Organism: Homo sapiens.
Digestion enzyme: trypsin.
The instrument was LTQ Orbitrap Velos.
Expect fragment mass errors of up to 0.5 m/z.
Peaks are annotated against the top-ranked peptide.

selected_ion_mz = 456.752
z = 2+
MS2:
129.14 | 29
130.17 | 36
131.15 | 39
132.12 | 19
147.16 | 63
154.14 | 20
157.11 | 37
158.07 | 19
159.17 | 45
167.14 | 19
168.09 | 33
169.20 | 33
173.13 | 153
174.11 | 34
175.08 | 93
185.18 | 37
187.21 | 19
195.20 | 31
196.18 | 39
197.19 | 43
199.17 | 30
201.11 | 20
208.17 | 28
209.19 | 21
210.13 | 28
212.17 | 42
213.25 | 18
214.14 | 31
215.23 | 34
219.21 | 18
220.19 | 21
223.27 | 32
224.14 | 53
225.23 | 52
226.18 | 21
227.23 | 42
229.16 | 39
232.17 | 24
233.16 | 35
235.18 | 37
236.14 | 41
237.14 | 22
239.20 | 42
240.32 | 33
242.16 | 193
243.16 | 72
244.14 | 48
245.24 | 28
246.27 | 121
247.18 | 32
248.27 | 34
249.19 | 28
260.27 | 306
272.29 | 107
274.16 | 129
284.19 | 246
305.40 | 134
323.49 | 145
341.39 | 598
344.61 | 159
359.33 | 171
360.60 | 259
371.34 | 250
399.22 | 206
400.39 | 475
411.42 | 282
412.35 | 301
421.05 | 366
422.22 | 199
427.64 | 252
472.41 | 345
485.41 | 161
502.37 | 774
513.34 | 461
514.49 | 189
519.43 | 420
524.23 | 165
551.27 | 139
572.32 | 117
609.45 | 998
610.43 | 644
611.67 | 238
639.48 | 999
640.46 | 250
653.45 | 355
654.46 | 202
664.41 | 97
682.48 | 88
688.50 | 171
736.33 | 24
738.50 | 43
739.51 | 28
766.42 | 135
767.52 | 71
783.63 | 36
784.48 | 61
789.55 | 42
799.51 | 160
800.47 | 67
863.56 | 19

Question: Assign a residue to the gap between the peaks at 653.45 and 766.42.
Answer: The separation is 112.97, consistent with leucine or isoleucine (L/I) at residue mass 113.08.

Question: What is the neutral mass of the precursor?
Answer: 911.489 Da, from (m/z − 1.00728) × 2.

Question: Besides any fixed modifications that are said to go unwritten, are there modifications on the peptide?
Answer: Yes, record carbamidomethylation on C2.

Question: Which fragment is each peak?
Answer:
147.16  y1 +K
260.27  y2 +L
502.37  y4 +LE
639.48  y5 +H
799.51  y6 +C[+57.0215]
400.39  y6++
274.16  b2 +LC[+57.0215]
524.23  b4 +HL
653.45  b5 +E
766.42  b6 +L
129.14  y1-H2O
130.17  y1-NH3
371.34  y3-H2O
485.41  y4-NH3
246.27  a2
738.50  a6
640.46  y5 isotope
767.52  b6 isotope
800.47  y6 isotope

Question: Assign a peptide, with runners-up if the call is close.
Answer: LC[+57.0215]HLELK, probability 98%

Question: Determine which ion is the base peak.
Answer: mz=639.48; ion=y5; description=the last 5 residues (HLELK), charge 1+